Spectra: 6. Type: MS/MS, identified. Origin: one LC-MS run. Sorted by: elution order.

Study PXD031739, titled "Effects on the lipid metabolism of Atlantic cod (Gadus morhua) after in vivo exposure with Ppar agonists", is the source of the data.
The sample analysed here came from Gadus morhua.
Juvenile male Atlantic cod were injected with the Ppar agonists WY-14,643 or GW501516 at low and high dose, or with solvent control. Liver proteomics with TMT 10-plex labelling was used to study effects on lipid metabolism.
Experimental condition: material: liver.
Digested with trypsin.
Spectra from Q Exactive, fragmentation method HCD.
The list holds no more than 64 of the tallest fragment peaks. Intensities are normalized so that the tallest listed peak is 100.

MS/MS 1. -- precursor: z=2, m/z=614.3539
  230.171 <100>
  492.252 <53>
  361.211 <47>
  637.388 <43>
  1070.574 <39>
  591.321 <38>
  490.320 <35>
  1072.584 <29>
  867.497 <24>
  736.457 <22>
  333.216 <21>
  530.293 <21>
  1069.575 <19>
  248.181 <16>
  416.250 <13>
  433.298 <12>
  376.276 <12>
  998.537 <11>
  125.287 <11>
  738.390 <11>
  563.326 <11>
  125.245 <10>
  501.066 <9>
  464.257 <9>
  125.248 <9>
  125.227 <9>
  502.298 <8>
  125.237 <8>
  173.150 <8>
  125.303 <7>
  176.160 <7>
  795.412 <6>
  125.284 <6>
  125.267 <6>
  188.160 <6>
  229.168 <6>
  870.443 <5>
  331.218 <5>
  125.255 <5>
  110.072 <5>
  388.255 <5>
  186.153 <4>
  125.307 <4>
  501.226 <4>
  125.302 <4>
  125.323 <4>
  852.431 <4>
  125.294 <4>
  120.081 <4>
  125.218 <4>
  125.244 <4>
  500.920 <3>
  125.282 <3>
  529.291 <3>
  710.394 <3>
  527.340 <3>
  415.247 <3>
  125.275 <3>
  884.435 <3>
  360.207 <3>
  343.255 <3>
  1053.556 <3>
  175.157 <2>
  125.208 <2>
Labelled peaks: immonium F (120.081); intact tag (230.171); a1 (333.216); b1 (361.211); y1 (376.276); y2 (433.298); a2 (464.257); y3 (490.320); b2 (492.252); a3 (563.326); b3 (591.321); y4 (637.388); a4 (710.394); y5 (736.457); b4 (738.390); b5 (795.412); b6 (852.431); y6 (867.497)
Best candidate: [TMT6plex]-MMVFGGK[TMT6plex]
Posterior probability: 99%
Source protein: Macrophage migration inhibitory factor (mif, A0A8C5A4I1); Species: Gadus morhua

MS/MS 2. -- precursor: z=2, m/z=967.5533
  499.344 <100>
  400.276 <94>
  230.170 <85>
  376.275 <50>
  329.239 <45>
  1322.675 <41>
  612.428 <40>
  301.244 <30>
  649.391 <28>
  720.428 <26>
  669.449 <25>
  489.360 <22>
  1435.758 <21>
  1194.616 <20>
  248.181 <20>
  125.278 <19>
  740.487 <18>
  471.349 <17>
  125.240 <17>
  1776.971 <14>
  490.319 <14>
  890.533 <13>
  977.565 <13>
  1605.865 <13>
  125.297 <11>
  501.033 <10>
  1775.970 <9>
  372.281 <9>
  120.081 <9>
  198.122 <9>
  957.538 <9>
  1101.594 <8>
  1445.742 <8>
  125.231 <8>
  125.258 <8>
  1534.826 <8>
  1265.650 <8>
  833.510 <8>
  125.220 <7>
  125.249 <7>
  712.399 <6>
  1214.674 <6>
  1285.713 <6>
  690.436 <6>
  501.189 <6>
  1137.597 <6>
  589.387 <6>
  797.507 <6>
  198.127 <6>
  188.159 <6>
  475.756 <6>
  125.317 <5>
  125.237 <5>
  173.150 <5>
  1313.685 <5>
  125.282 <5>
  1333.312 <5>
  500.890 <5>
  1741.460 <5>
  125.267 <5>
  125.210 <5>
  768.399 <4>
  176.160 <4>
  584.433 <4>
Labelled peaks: intact tag (230.170); a1 (301.244); b1 (329.239); a2 (372.281); y1 (376.275); b2 (400.276); a3 (471.349); y2 (489.360); b3 (499.344); a4 (584.433); b4 (612.428); y3 (649.391); b5 (669.449); y4 (720.428); b6 (740.487); b7 (797.507); y5 (833.510); y6 (890.533); b8 (957.538); y7 (977.565); b10 (1101.594); y8 (1137.597); y9 (1194.616); b11 (1214.674); y10 (1265.650); b12 (1285.713); y11 (1322.675); y12 (1435.758); b13 (1445.742); y13 (1534.826); y14 (1605.865)
Best candidate: [TMT6plex]-VAVIGAGC[Carbamidomethyl]SGLAC[Carbamidomethyl]IK[TMT6plex]
Posterior probability: 99%
Source protein: Flavin-containing monooxygenase (LOC115555723, A0A8C5B5J0); Species: Gadus morhua

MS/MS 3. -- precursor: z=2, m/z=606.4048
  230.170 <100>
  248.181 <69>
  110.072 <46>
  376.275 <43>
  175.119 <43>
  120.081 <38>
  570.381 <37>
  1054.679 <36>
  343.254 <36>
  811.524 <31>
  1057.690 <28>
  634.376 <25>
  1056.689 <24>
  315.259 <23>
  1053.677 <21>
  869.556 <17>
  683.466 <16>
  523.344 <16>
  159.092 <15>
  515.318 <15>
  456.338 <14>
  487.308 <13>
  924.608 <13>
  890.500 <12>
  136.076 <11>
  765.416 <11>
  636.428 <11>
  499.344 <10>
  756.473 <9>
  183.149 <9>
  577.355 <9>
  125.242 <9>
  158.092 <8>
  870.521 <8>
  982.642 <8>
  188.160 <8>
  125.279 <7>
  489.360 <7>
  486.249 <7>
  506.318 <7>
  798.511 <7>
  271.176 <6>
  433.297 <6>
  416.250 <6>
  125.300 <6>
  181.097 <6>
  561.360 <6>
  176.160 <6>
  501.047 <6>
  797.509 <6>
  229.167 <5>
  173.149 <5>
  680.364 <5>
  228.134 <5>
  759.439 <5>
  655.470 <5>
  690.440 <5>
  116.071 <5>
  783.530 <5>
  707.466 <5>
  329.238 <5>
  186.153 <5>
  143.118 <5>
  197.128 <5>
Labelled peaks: y1-NH3 (158.092); y1 (175.119); intact tag (230.170); y2-NH3 (271.176); a1 (315.259); b1 (343.254); b2 (456.338); b3 (570.381); a4 (655.470); b4 (683.466); y6 (756.473); a5 (783.530); b5 (811.524); y7 (869.556); b6 (924.608)
Best candidate: [TMT6plex]-LLNLQLIR
Posterior probability: 99%
Source protein: Lactosylceramide alpha-2,3-sialyltransferase (ST3GAL5, A0A8C4Z0F2); Species: Gadus morhua

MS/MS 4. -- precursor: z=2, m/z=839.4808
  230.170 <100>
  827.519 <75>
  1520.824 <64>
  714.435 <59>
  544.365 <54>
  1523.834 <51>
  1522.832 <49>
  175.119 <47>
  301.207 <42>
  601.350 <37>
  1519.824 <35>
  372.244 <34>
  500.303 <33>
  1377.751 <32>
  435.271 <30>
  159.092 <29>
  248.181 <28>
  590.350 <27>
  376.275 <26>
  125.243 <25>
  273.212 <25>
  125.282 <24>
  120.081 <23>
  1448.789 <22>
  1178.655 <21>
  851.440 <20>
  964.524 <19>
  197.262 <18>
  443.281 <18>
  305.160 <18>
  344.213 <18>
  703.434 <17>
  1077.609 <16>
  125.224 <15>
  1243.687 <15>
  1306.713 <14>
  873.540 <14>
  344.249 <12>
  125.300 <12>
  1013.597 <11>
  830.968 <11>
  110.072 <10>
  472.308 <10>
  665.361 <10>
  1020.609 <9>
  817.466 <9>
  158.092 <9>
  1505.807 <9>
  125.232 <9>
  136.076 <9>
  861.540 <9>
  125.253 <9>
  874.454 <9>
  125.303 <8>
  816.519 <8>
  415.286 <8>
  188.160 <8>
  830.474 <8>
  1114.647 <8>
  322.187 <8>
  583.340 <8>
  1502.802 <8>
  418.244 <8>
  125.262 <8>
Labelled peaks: immonium F (120.081); y1-NH3 (158.092); immonium W (159.092); y1 (175.119); intact tag (230.170); a1 (273.212); b1 (301.207); y2-NH3 (305.160); y2 (322.187); a2 (344.249); b2 (372.244); y3-NH3 (418.244); y3 (435.271); a3 (472.308); b3 (500.303); b4-H2O (583.340); b4 (601.350); y5 (665.361); b5 (714.435); b6 (827.519); p-H2O 2+ (830.474); p-NH3 2+ (830.968); y6 (851.440); y7 (964.524); b7 (1013.597); y8 (1077.609); b8 (1114.647); y9 (1178.655); b9 (1243.687); y10 (1306.713); y11 (1377.751)
Best candidate: [TMT6plex]-AAQTLLWTELFR
Posterior probability: 99%
Source protein: NADH dehydrogenase [ubiquinone] iron-sulfur protein 8, mitochondrial (ndufs8a, A0A8C4ZKK2); Species: Gadus morhua

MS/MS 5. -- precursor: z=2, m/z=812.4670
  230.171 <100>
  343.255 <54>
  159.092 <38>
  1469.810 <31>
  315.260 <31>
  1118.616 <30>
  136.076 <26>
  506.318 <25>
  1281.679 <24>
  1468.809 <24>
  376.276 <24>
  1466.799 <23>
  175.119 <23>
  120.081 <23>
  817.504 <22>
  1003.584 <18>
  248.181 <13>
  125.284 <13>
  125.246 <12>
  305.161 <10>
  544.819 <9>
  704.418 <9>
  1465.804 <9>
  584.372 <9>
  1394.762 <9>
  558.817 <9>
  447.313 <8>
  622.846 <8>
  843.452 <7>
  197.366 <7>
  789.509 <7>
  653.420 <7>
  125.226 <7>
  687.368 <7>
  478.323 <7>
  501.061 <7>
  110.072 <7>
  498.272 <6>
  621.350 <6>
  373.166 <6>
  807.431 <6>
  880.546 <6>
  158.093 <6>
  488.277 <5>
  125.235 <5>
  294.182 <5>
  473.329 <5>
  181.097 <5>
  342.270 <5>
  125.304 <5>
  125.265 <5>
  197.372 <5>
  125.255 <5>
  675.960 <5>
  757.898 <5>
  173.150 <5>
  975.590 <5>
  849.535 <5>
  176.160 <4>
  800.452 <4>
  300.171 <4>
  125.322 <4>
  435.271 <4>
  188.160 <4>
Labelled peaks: immonium F (120.081); immonium Y (136.076); y1-NH3 (158.093); immonium W (159.092); y1 (175.119); intact tag (230.171); int(LW) (300.171); y2-NH3 (305.161); a1 (315.260); b1 (343.255); int(WW) (373.166); y3 (435.271); a2 (478.323); int(PTLW) (498.272); b2 (506.318); y4 (621.350); b4 (704.418); a5 (789.509); y5 (807.431); b5 (817.504); a6 (975.590); b6 (1003.584); y8 (1118.616); y9 (1281.679)
Best candidate: [TMT6plex]-IYPTLWWLFR
Posterior probability: 99%

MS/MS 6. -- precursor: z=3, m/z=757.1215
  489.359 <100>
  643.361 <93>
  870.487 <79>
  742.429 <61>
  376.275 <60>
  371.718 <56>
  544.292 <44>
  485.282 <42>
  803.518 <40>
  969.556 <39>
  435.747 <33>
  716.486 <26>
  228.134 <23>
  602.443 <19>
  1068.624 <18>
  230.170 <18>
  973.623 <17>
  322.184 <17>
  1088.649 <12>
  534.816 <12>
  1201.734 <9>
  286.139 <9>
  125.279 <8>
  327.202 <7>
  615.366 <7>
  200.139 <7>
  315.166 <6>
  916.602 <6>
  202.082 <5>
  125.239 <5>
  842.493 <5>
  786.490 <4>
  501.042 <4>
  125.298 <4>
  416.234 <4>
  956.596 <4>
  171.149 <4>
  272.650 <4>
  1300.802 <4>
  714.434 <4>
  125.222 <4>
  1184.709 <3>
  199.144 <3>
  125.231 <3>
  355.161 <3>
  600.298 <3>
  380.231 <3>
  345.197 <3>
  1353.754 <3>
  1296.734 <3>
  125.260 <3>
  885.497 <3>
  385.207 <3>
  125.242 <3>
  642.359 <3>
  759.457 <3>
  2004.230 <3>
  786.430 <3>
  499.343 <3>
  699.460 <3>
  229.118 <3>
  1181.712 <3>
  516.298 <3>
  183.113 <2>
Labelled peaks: int(VV-CO) (171.149); int(VV) (199.144); int(QV-CO) (200.139); int(SN) (202.082); int(QV) (228.134); int(LD) (229.118); intact tag (230.170); int(LDG) (286.139); int(LSN) (315.166); int(QVV) (327.202); b1 (345.197); y1 (376.275); int(VLDG) (385.207); b2 (416.234); y2 (489.359); a3 (516.298); b3 (544.292); y3 (602.443); a4 (615.366); b4 (643.361); y4-NH3 (699.460); a5 (714.434); y4 (716.486); b5 (742.429); y5-NH3 (786.490); y5 (803.518); a6 (842.493); b6 (870.487); y6 (916.602); y7-NH3 (956.596); b7 (969.556); y7 (973.623); b8 (1068.624); y8 (1088.649); b9 (1181.712); y9-NH3 (1184.709); y9 (1201.734); b10 (1296.734); y10 (1300.802); b11 (1353.754)
Best candidate: [TMT6plex]-DAQVVQVVLDGLSNILK[TMT6plex]
Posterior probability: 99%
Source protein: Importin subunit alpha (KPNA4, A0A8C5A8R2); Species: Gadus morhua